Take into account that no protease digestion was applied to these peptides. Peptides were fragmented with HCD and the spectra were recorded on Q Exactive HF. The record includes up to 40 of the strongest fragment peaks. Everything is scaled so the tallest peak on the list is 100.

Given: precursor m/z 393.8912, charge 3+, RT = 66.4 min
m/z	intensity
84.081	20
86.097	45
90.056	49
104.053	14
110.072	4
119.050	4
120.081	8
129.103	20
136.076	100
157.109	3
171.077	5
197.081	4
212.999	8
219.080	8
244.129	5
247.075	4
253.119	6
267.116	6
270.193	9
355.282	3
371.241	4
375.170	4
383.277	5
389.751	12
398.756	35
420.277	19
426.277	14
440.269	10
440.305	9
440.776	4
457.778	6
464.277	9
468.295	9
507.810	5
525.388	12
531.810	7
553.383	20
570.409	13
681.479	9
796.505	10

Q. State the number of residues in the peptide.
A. The peptide has 10 residues.

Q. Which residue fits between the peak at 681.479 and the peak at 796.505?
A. The match is aspartate (D): gap 115.026, residue mass 115.027.

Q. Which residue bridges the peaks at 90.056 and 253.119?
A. Here the gap is 163.063, a match for tyrosine (Y) with its residue mass of 163.063.

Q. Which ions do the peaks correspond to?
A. {"90.06": "y1 +A", "253.12": "y2 +Y", "270.19": "b2 +RL", "383.28": "b3 +I", "553.38": "b5 +GI", "681.48": "b6 +K", "796.51": "b7 +D", "398.76": "b7²⁺", "464.28": "b8²⁺ +M", "389.75": "b7-H2O²⁺", "355.28": "a3", "525.39": "a5", "219.08": "internal DM-CO", "244.13": "internal KD", "247.08": "internal DM", "375.17": "internal KDM", "84.08": "immonium K-NH3", "86.10": "immonium L/I", "104.05": "immonium M", "136.08": "immonium Y"}

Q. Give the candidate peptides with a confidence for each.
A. RLIGIKDMYA (0.99)